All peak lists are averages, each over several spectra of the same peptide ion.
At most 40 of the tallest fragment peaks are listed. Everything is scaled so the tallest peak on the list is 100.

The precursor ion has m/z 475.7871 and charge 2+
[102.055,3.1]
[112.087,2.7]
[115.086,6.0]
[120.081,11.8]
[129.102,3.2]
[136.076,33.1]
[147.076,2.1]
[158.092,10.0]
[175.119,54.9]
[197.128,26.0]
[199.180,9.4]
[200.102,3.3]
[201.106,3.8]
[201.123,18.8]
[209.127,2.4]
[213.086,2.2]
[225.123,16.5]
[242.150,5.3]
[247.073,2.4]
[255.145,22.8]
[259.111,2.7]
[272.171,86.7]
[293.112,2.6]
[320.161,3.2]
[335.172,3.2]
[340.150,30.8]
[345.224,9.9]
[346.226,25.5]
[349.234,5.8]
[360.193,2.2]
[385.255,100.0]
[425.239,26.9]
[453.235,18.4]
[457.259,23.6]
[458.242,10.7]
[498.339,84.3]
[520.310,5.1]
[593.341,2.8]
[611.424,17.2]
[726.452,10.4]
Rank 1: E[Glu->pyro-Glu]LDLIIPR 0.99
Theoretical neutral mass: 949.5597 Da
Protein match: Arabinose 5-phosphate isomerase GutQ (gutQ, P17115)
Position in protein: 104-111
Protein's organism: Escherichia coli
Order not fixed by the main ion series: E1-L2
Peak labels: imm R-NH3 at 112.087, y1-NH3 at 158.092, y1 at 175.119, a2 at 197.128, b2 at 225.123, y2-NH3 at 255.145, y2 at 272.171, b3 at 340.150, y3 at 385.255, a4 at 425.239, b4 at 453.235, y4 at 498.339, y5 at 611.424, y6 at 726.452

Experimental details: Organism: Escherichia coli. How were the ions fragmented? By HCD.